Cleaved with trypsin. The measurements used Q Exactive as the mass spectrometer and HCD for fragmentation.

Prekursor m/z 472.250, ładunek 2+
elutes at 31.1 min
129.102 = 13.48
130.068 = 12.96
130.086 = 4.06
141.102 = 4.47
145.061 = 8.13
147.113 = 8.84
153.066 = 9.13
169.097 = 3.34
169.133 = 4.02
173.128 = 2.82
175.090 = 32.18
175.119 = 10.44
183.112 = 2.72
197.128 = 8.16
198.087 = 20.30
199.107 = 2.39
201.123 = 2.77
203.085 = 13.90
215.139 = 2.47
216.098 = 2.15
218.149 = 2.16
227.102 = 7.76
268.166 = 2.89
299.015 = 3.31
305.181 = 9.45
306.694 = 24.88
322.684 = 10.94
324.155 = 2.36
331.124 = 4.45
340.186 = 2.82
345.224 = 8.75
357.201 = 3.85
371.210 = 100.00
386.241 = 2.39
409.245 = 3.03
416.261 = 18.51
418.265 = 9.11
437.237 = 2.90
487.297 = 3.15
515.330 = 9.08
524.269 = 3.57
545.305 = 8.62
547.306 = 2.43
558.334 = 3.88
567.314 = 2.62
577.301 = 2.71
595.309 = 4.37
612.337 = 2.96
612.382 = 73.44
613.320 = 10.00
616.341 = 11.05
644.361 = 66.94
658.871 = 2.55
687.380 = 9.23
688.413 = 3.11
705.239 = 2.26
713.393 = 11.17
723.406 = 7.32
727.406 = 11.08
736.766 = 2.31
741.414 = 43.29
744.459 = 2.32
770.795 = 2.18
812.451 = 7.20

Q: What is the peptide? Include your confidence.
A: MAPPEISAK - 0.99

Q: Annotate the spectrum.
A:
y1 147.11
y2 218.15
y3 305.18
y4 418.27
y5 547.31
y6 644.36
y6^2+ 322.68
y7 741.41
y7^2+ 371.21
y8 812.45
b2 203.09
y1-H2O 129.10
y1-NH3 130.09
y2-NH3 201.12
y7-H2O 723.41
a2 175.09
internal-AP-CO 141.10
internal-AP 169.10
internal-PE-CO 199.11
internal-PE 227.10
internal-PPE 324.16
internal-PEI 340.19
internal-PPEI 437.24
internal-PPEIS 524.27
internal-PPEISA 595.31

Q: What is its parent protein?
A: Chaperone protein DnaK (dnaK, A0A2K8UEL3), residues 110 to 118.

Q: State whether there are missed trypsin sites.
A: None present.

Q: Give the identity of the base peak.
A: m/z 371.210 is identified as y7^2+, representing the last 7 residues (PPEISAK), charge 2+.